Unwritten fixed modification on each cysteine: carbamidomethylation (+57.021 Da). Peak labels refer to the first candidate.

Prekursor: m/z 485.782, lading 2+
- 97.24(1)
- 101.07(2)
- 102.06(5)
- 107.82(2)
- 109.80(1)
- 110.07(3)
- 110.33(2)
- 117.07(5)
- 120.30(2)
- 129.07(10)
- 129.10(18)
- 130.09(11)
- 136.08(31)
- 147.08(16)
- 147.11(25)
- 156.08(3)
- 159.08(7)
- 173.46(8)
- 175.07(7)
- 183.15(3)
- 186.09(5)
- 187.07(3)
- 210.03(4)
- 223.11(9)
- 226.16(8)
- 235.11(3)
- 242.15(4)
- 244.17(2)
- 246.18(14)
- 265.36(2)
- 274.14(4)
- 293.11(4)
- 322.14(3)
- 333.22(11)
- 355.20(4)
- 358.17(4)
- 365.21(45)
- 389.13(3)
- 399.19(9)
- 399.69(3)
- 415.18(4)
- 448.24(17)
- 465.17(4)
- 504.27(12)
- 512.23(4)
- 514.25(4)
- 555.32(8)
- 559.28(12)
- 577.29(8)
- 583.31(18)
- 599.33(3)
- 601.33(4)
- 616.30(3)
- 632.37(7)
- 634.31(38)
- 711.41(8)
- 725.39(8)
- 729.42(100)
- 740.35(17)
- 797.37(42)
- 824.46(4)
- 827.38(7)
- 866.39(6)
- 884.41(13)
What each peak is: 147.11 y1 +K, 246.18 y2 +V, 504.27 y4 +EE, 632.37 y5 +K, 729.42 y6 +P, 365.21 y6²⁺, 129.07 b2 +AG, 242.15 b3 +I, 725.39 b7, 824.46 b8 +V, 129.10 y1-H2O, 130.09 y1-NH3, 711.41 y6-H2O, 101.07 a2, 355.20 PKE internal, 583.31 PKEEV internal, 102.06 imm(E)
Proposed sequence: AGIPKEEVK
Assignment confidence: 0.99
Modifications: none | Cleavages seen: 6 of 8 | Organism: Homo sapiens | Neutral mass: 969.549 Da | Order not shown by the fragments: A1-G2

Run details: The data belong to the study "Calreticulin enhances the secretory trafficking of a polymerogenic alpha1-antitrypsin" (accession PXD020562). The sample is from Homo sapiens. Conditions of this sample: strain: Huh7.5; material: hepatoma cells; treatment: transfected with eYFP-ATZ; extract: GFP-Trap pull-down of eYFP-ATZ. The proteins underwent trypsin digestion. Fragmented by HCD.